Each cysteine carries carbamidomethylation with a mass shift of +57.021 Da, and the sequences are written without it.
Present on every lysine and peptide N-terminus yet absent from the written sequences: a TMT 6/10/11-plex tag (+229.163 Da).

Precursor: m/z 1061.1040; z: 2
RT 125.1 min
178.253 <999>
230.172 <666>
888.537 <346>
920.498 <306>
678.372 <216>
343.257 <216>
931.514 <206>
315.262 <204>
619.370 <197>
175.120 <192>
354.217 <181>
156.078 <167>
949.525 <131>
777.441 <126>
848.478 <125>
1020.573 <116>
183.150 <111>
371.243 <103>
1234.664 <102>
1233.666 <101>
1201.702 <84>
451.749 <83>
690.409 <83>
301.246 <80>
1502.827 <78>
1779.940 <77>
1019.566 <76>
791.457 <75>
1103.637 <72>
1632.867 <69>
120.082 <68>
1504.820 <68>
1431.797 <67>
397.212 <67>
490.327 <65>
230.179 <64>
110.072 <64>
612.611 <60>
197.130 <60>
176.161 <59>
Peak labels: {"y1": 175.120, "y3": 371.243, "y8": 888.537, "y11": 1201.702, "y13": 1431.797, "y14": 1502.827, "b1": 343.257, "b2": 490.327, "b3": 619.370, "b4": 690.409, "b5": 791.457, "b6": 920.498, "b7": 1019.566, "b9": 1233.666, "b12": 1504.820, "y3-NH3": 354.217, "a1": 315.262, "internal-VP": 197.130, "immonium F": 120.082, "intact tag": 230.172, "b9 iso1": 1234.664}
Top hit: LFEATEVVDSIAFVPVR - very strong
Mods: only the fixed ones; Theoretical neutral mass: 2120.1720 Da; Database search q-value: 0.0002; Protein match: Transcriptional regulator, Crp/Fnr family (Dhaf_1507, B8FP34); Species: Desulfitobacterium hafniense; Observed mass: 2120.193 Da; Order not fixed by the main ion series: V8-D9, S10-A12, F13-V14, P15-V16

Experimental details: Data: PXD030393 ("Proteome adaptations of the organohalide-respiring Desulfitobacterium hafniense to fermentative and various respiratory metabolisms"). Taxon: Desulfitobacterium hafniense DCB-2. Proteins were digested with trypsin. Spectra from Orbitrap Fusion Lumos, fragmentation method HCD.